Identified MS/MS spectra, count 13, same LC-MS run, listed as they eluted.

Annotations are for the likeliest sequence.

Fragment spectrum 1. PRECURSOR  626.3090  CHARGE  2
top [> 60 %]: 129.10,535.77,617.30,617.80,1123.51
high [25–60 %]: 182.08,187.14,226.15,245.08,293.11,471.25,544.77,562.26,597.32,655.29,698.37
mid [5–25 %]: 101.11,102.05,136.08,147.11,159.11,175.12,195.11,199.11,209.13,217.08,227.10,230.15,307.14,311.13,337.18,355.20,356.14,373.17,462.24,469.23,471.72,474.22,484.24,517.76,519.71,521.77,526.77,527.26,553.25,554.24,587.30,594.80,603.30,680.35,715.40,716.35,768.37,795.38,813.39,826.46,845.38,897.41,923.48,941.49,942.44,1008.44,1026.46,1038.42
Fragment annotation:
* 182.08 = y(1)+
* 311.13 = y(2)+
* 554.24 = y(4)+
* 655.29 = y(5)+
* 768.37 = y(6)+
* 897.41 = y(7)+
* 1026.46 = y(8)+
* 1123.51 = y(9)+
* 562.26 = y(9)++
* 226.15 = b(2)+
* 355.20 = b(3)+
* 484.24 = b(4)+
* 597.32 = b(5)+
* 698.37 = b(6)+
* 826.46 = b(7)+
* 941.49 = b(8)+
* 471.25 = b(8)++
* 535.77 = b(9)++
* 293.11 = y(2)-H2O+
* 1008.44 = y(8)-H2O+
* 553.25 = y(9)-H2O++
* 209.13 = b(2)-NH3+
* 337.18 = b(3)-H2O+
* 680.35 = b(6)-H2O+
* 923.48 = b(8)-H2O+
* 462.24 = b(8)-H2O++
* 526.77 = b(9)-H2O++
* 527.26 = b(9)-NH3++
* 101.11 = a(1)+
* 617.30 = p-H2O++
* 617.80 = p-NH3++
* 199.11 = int(PE-CO)
* 217.08 = int(DE-CO)
* 227.10 = int(PE)
* 230.15 = int(TK)
* 245.08 = int(DE)
* 356.14 = int(PEE)
* 373.17 = int(KDE)
* 469.23 = int(PEEI)
* 474.22 = int(TKDE)
* 102.05 = immonium E
* 136.08 = immonium Y
Rank 1: KPEEITKDEY
Chance of being right: 99%
Share of listed intensity explained: 72%
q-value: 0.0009
Order not fixed by the main ion series: none

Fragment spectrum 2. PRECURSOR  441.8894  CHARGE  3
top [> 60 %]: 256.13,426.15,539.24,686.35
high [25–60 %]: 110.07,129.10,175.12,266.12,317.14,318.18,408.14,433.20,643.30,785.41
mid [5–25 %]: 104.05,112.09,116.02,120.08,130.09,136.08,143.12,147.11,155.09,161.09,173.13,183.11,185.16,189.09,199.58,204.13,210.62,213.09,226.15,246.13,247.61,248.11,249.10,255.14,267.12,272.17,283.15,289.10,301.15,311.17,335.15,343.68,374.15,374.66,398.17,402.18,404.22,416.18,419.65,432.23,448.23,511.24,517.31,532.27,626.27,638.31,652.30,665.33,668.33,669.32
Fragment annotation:
* 147.11 = y(1)+
* 204.13 = y(2)+
* 318.18 = y(3)+
* 433.20 = y(4)+
* 532.27 = y(5)+
* 686.35 = y(7)+
* 343.68 = y(7)++
* 785.41 = y(8)+
* 266.12 = b(2)+
* 426.15 = b(3)+
* 539.24 = b(4)+
* 638.31 = b(5)+
* 129.10 = y(1)-H2O+
* 130.09 = y(1)-NH3+
* 301.15 = y(3)-NH3+
* 416.18 = y(4)-NH3+
* 668.33 = y(7)-H2O+
* 669.32 = y(7)-NH3+
* 248.11 = b(2)-H2O+
* 249.10 = b(2)-NH3+
* 408.14 = b(3)-H2O+
* 511.24 = a(4)+
* 183.11 = int(T[Dehydrated]V)
* 289.10 = int(QC[Carbamidomethyl])
* 402.18 = int(QC[Carbamidomethyl]I)
* 110.07 = immonium H
Rank 1: HQC[Carbamidomethyl]IVAT[Dehydrated]VDNGK
Chance of being right: 90%
Share of listed intensity explained: 55%
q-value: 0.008
Order not fixed by the main ion series: H1-Q2, A6-T7

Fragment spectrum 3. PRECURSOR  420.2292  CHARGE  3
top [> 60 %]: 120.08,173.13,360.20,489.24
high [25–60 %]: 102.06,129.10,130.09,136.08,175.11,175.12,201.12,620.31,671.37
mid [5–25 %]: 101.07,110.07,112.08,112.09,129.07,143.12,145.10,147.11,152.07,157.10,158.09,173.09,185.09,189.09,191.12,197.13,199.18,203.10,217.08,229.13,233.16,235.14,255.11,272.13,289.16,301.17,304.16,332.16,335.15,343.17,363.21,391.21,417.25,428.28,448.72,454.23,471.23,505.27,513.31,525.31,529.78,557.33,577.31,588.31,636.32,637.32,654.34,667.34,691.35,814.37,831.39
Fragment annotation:
* 175.12 = y(1)+
* 289.16 = y(2)+
* 360.20 = y(3)+
* 489.24 = y(4)+
* 588.31 = y(5)+
* 831.39 = y(7)+
* 529.78 = y(9)++
* 201.12 = b(2)+
* 428.28 = b(4)+
* 557.33 = b(5)+
* 671.37 = b(6)+
* 158.09 = y(1)-NH3+
* 272.13 = y(2)-NH3+
* 471.23 = y(4)-H2O+
* 814.37 = y(7)-NH3+
* 173.13 = a(2)+
* 102.06 = immonium E
* 112.09 = immonium R-NH3
Rank 1: SIKVENVEANR
Chance of being right: 99%
Share of listed intensity explained: 40%
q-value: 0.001
Order not fixed by the main ion series: S1-I2, K3-V4

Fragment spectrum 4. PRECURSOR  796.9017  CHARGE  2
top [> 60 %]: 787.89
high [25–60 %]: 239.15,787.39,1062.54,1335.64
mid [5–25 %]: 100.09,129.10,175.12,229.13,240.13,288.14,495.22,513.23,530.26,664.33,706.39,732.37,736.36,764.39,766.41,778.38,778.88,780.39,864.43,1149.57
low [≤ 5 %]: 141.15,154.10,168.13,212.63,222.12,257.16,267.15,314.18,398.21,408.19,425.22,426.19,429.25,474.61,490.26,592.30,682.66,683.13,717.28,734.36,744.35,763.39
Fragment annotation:
* 175.12 = y(1)+
* 490.26 = y(4)+
* 664.33 = y(6)+
* 763.39 = y(7)+
* 864.43 = y(8)+
* 1062.54 = y(10)+
* 1149.57 = y(11)+
* 1335.64 = y(13)+
* 732.37 = y(14)++
* 257.16 = b(2)+
* 314.18 = b(3)+
* 530.26 = b(5)+
* 239.15 = b(2)-H2O+
* 240.13 = b(2)-NH3+
* 425.22 = b(4)-H2O+
* 426.19 = b(4)-NH3+
* 513.23 = b(5)-NH3+
* 787.39 = p-H2O++
* 787.89 = p-NH3++
* 764.39 = y(7)+ M+1
Rank 1: QKGESPTTVSSSIDR as its M+1 isotope
Chance of being right: 99%
Share of listed intensity explained: 69%
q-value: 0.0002
Order not fixed by the main ion series: P6-T7, S12-D14

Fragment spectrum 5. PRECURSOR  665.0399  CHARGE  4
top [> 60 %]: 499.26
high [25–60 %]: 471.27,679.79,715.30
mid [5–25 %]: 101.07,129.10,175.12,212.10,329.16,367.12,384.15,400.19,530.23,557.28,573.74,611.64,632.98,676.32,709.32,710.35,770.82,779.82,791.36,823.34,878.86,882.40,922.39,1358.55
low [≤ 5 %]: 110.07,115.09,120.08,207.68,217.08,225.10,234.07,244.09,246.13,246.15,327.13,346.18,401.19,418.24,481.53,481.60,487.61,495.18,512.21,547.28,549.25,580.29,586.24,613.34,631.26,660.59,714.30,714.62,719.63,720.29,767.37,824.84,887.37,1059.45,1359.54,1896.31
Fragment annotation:
* 175.12 = y(1)+
* 246.15 = y(2)+
* 418.24 = y(4)+
* 547.28 = y(5)+
* 676.32 = y(6)+
* 791.36 = y(7)+
* 922.39 = y(8)+
* 1059.45 = y(9)+
* 530.23 = y(9)++
* 573.74 = y(10)++
* 631.26 = y(11)++
* 1358.55 = y(12)+
* 679.79 = y(12)++
* 715.30 = y(13)++
* 779.82 = y(14)++
* 823.34 = y(15)++
* 887.37 = y(16)++
* 719.63 = y(20)+++
* 329.16 = b(3)+
* 400.19 = b(4)+
* 499.26 = b(5)+
* 710.35 = b(7)+
* 767.37 = b(8)+
* 882.40 = b(9)+
* 549.25 = b(11)++
* 770.82 = y(14)-H2O++
* 878.86 = y(16)-NH3++
* 471.27 = a(5)+
* 212.10 = int(PN)
* 217.08 = int(SE)
* 225.10 = int(SH)
* 244.09 = int(DQ)
* 384.15 = int(PNGD)
* 512.21 = int(PNGDQ)
* 101.07 = immonium Q
* 110.07 = immonium H
Rank 1: RGDAVPNGDQSEAPDSHMDEEATAR as its M+2 isotope
Chance of being right: 99%
Share of listed intensity explained: 77%
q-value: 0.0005
Order not fixed by the main ion series: R1-D3, P6-N7, A22-T23

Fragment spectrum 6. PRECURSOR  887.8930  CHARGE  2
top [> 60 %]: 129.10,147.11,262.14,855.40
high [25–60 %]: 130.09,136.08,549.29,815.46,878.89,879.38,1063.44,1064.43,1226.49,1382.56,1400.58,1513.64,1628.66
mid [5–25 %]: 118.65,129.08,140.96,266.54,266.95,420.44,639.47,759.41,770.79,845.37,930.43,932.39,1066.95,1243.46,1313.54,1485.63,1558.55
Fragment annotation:
* 147.11 = y(1)+
* 262.14 = y(2)+
* 549.29 = y(5)+
* 930.43 = y(8)+
* 845.37 = b(7)+
* 932.39 = b(8)+
* 1063.44 = b(9)+
* 1226.49 = b(10)+
* 1313.54 = b(11)+
* 1400.58 = b(12)+
* 1513.64 = b(13)+
* 1628.66 = b(14)+
* 129.10 = y(1)-H2O+
* 130.09 = y(1)-NH3+
* 1382.56 = b(12)-H2O+
* 878.89 = p-H2O++
* 879.38 = p-NH3++
* 136.08 = immonium Y
Rank 1: RAEEETESMYSSIDK
Chance of being right: 99%
Share of listed intensity explained: 66%
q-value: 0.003
Order not fixed by the main ion series: R1-E7

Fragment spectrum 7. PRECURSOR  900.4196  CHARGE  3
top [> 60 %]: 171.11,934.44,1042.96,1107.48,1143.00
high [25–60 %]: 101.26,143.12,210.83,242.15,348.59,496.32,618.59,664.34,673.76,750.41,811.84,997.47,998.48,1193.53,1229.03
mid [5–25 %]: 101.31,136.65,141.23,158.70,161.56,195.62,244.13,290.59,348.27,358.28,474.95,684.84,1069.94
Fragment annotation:
* 496.32 = y(4)+
* 934.44 = y(17)++
* 1042.96 = y(19)++
* 1107.48 = y(20)++
* 1143.00 = y(21)++
* 1193.53 = y(22)++
* 171.11 = b(2)+
* 242.15 = b(3)+
* 143.12 = a(2)+
* 244.13 = int(AAT)
Rank 1: GIAATAEGC[Carbamidomethyl]PSGAVSNREDDEDHLVK as its M+1 isotope
Chance of being right: 90%
Share of listed intensity explained: 50%
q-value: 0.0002
Order not fixed by the main ion series: G1-I2, G8-C9, P10-D22, H23-K26

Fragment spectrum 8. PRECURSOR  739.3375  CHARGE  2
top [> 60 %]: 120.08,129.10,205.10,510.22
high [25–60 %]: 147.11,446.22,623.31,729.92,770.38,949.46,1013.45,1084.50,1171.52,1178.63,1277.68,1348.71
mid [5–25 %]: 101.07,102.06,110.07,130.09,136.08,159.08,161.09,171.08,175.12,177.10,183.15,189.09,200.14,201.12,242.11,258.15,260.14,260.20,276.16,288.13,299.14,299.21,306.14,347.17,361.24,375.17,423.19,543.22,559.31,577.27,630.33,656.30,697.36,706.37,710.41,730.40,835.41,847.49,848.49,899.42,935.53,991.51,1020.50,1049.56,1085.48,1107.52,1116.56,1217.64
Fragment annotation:
* 147.11 = y(1)+
* 276.16 = y(2)+
* 423.19 = y(3)+
* 510.22 = y(4)+
* 623.31 = y(5)+
* 770.38 = y(6)+
* 899.42 = y(7)+
* 1013.45 = y(8)+
* 1084.50 = y(9)+
* 1171.52 = y(10)+
* 205.10 = b(2)+
* 306.14 = b(3)+
* 129.10 = y(1)-H2O+
* 130.09 = y(1)-NH3+
* 258.15 = y(2)-H2O+
* 446.22 = y(4)-CH4SO+
* 559.31 = y(5)-CH4SO+
* 706.37 = y(6)-CH4SO+
* 835.41 = y(7)-CH4SO+
* 949.46 = y(8)-CH4SO+
* 1020.50 = y(9)-CH4SO+
* 1107.52 = y(10)-CH4SO+
* 656.30 = y(12)-H2O++
* 288.13 = b(3)-H2O+
* 375.17 = b(4)-H2O+
* 177.10 = a(2)+
* 159.08 = int(GT)
* 161.09 = int(TS-CO)
* 171.08 = int(TS-H2O)
* 189.09 = int(TS)
* 201.12 = int(IS)
* 102.06 = immonium E
* 120.08 = immonium F
Rank 1: FGTSANEFISM[Oxidation]EK as its M+1 isotope
Chance of being right: 99%
Share of listed intensity explained: 67%
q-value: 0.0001
Order not fixed by the main ion series: F1-G2

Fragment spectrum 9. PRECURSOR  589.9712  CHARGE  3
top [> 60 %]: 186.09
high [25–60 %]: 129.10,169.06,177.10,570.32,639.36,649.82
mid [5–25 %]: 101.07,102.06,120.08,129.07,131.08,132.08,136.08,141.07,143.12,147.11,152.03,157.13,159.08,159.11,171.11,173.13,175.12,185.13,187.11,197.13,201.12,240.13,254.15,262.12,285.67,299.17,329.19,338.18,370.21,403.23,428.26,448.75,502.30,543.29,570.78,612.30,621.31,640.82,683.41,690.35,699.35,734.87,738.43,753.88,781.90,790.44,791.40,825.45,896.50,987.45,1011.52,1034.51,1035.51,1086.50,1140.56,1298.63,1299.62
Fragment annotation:
* 175.12 = y(1)+
* 403.23 = y(3)+
* 502.30 = y(4)+
* 639.36 = y(5)+
* 738.43 = y(6)+
* 825.45 = y(7)+
* 896.50 = y(8)+
* 448.75 = y(8)++
* 1011.52 = y(9)+
* 1140.56 = y(10)+
* 570.78 = y(10)++
* 621.31 = y(11)++
* 1298.63 = y(12)+
* 649.82 = y(12)++
* 699.35 = y(13)++
* 734.87 = y(14)++
* 186.09 = b(2)+
* 299.17 = b(3)+
* 370.21 = b(4)+
* 612.30 = y(11)-H2O++
* 640.82 = y(12)-H2O++
* 690.35 = y(13)-H2O++
* 169.06 = b(2)-NH3+
* 131.08 = int(GT-CO)
* 141.07 = int(GT-H2O)
* 143.12 = int(AV-CO)
* 157.13 = int(IA-CO)
* 159.08 = int(GT)
* 159.11 = int(SV-CO)
* 171.11 = int(AV)
* 185.13 = int(IA)
* 187.11 = int(SV)
* 101.07 = immonium Q
* 102.06 = immonium E
Rank 1: GQIAVGTEDASVHVLDR as its M+1 isotope
Chance of being right: 99%
Share of listed intensity explained: 63%
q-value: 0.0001
Order not fixed by the main ion series: G1-Q2, L15-D16

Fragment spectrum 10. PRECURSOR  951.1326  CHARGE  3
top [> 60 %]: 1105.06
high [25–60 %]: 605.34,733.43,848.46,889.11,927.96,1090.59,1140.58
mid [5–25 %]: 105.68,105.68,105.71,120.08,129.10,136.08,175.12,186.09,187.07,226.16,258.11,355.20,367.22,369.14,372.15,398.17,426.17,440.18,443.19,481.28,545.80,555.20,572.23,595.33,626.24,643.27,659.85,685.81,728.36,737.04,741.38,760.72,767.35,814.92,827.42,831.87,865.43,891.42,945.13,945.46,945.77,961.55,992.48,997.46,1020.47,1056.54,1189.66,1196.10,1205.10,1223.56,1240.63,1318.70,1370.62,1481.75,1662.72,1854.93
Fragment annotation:
* 605.34 = y(5)+
* 733.43 = y(6)+
* 367.22 = y(6)++
* 848.46 = y(7)+
* 961.55 = y(8)+
* 481.28 = y(8)++
* 1090.59 = y(9)+
* 545.80 = y(9)++
* 1189.66 = y(10)+
* 595.33 = y(10)++
* 1318.70 = y(11)+
* 659.85 = y(11)++
* 1481.75 = y(12)+
* 741.38 = y(12)++
* 814.92 = y(13)++
* 1854.93 = y(15)+
* 927.96 = y(15)++
* 992.48 = y(16)++
* 1056.54 = y(17)++
* 1105.06 = y(18)++
* 1140.58 = y(19)++
* 1205.10 = y(20)++
* 1240.63 = y(21)++
* 865.43 = y(22)+++
* 889.11 = y(23)+++
* 258.11 = b(3)+
* 372.15 = b(4)+
* 443.19 = b(5)+
* 572.23 = b(6)+
* 643.27 = b(7)+
* 997.46 = b(10)+
* 1223.56 = b(12)+
* 1370.62 = b(13)+
* 685.81 = b(13)++
* 767.35 = b(14)++
* 1662.72 = b(15)+
* 831.87 = b(15)++
* 1196.10 = y(20)-H2O++
* 555.20 = b(6)-NH3+
* 626.24 = b(7)-NH3+
* 945.13 = p-H2O+++
* 945.46 = p-NH3+++
* 355.20 = int(PKE)
* 440.18 = int(EFY)
* 728.36 = int(PKEPEF)
* 136.08 = immonium Y
Rank 1: ADANAEAPKEPEFYEVELDKPYGLR
Chance of being right: 99%
Share of listed intensity explained: 84%
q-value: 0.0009
Order not fixed by the main ion series: A1-D2, P11-E12, P21-R25

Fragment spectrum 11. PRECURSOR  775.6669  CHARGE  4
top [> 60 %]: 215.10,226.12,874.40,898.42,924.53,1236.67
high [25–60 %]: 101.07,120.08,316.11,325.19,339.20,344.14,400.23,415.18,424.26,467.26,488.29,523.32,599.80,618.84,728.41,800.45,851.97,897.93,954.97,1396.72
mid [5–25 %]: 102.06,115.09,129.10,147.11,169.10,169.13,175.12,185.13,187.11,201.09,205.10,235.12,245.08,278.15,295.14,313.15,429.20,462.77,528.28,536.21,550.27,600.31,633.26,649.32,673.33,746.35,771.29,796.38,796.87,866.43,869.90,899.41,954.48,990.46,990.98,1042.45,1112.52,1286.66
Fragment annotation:
* 175.12 = y(1)+
* 400.23 = y(3)+
* 528.28 = y(4)+
* 728.41 = y(6)+
* 924.53 = y(8)+
* 462.77 = y(8)++
* 1236.67 = y(11)+
* 618.84 = y(11)++
* 851.97 = y(15)++
* 235.12 = b(2)+
* 536.21 = b(5)+
* 633.26 = b(6)+
* 746.35 = b(7)+
* 874.40 = b(8)+
* 550.27 = b(10)++
* 599.80 = b(11)++
* 1396.72 = b(13)+
* 295.14 = int(QPS-H2O)
* 313.15 = int(QPS)
* 325.19 = int(PQV)
* 339.20 = int(PLQ)
* 424.26 = int(PQVV)
* 467.26 = int(LQPQ)
* 523.32 = int(PQVVV)
* 101.07 = immonium Q
* 102.06 = immonium E
Rank 1: HPGDEPLQPQVVVPQLQPSQPVSLQPQR as its M+1 isotope
Chance of being right: 99%
Share of listed intensity explained: 49%
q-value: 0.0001
Order not fixed by the main ion series: H1-P2, G3-E5, P9-Q10, P14-Q17, P18-Q20, P21-V22, S23-L24, P26-Q27

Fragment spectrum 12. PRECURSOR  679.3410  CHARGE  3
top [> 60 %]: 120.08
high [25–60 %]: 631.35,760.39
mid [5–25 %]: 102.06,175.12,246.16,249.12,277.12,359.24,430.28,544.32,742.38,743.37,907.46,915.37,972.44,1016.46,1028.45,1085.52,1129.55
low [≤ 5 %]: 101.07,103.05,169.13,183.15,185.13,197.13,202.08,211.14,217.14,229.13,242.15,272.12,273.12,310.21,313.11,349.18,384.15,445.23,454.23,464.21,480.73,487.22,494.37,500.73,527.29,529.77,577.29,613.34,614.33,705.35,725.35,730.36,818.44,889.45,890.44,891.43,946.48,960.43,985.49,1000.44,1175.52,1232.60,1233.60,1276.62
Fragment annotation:
* 175.12 = y(1)+
* 246.16 = y(2)+
* 359.24 = y(3)+
* 430.28 = y(4)+
* 544.32 = y(5)+
* 631.35 = y(6)+
* 760.39 = y(7)+
* 907.46 = y(8)+
* 454.23 = y(8)++
* 211.14 = b(2)+
* 310.21 = b(3)+
* 1016.46 = b(10)+
* 1129.55 = b(11)+
* 1276.62 = b(12)+
* 229.13 = y(2)-NH3+
* 527.29 = y(5)-NH3+
* 613.34 = y(6)-H2O+
* 614.33 = y(6)-NH3+
* 742.38 = y(7)-H2O+
* 743.37 = y(7)-NH3+
* 889.45 = y(8)-H2O+
* 890.44 = y(8)-NH3+
* 445.23 = y(8)-H2O++
* 183.15 = a(2)+
* 169.13 = int(PV-CO)
* 185.13 = int(AI)
* 197.13 = int(PV)
* 202.08 = int(SN)
* 249.12 = int(FE-CO)
* 273.12 = int(SNA)
* 277.12 = int(FE)
* 102.06 = immonium E
* 120.08 = immonium F
Rank 1: IPVLVTPEGGIFESNAIAR with an iron(III) ion in place of three protons (+52.911 Da) (unlocalised)
Chance of being right: 90%

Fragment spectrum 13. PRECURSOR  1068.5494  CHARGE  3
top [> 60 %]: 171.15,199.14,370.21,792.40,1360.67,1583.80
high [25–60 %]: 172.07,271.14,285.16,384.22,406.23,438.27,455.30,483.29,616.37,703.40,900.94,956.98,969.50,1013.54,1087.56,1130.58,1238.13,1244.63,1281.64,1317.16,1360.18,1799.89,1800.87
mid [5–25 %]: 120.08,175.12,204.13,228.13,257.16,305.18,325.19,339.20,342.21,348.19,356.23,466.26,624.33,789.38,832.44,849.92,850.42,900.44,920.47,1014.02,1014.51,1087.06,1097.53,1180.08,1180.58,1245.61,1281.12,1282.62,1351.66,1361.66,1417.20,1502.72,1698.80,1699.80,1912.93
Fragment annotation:
* 204.13 = y(2)+
* 305.18 = y(3)+
* 406.23 = y(4)+
* 616.37 = y(6)+
* 703.40 = y(7)+
* 832.44 = y(8)+
* 969.50 = y(9)+
* 1244.63 = y(11)+
* 1583.80 = y(14)+
* 792.40 = y(14)++
* 849.92 = y(15)++
* 1799.89 = y(16)+
* 900.44 = y(16)++
* 1912.93 = y(17)+
* 956.98 = y(17)++
* 1013.54 = y(18)++
* 1087.06 = y(19)++
* 1130.58 = y(20)++
* 1281.12 = y(23)++
* 1360.18 = y(25)++
* 199.14 = b(2)+
* 370.21 = b(4)+
* 483.29 = b(5)+
* 1351.66 = y(25)-NH3++
* 466.26 = b(5)-NH3+
* 624.33 = b(7)-NH3+
* 171.15 = a(2)+
* 342.21 = a(4)+
* 455.30 = a(5)+
* 172.07 = int(GN)
* 228.13 = int(NI)
* 271.14 = int(VGN)
* 285.16 = int(GNI)
* 348.19 = int(SFL)
* 384.22 = int(VGNI)
* 120.08 = immonium F
* 850.42 = y(15)++ M+1
* 900.94 = y(16)++ M+1
* 1087.56 = y(19)++ M+1
Rank 1: VVGNISASDVSFLLTDPEIFQHESPLTTGK as its M+2 isotope
Chance of being right: 99%
Share of listed intensity explained: 67%
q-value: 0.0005
Order not fixed by the main ion series: G3-N4, S6-A7, S8-V10, P17-I19, F20-Q21, P25-L26, G29-K30

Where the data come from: Sample species: Marchantia polymorpha. Recorded for this sample: run type: fraction series; material: thallus with rhizoids; pooled conditions: Tak-1, Tak-2, Mpfer-1, Mpmri-1; extract: strong cation exchange fractionation; fraction: SCX fraction 7. The protein sample was treated with trypsin for digestion. The instrument was Q Exactive Plus, and the fragmentation method was HCD.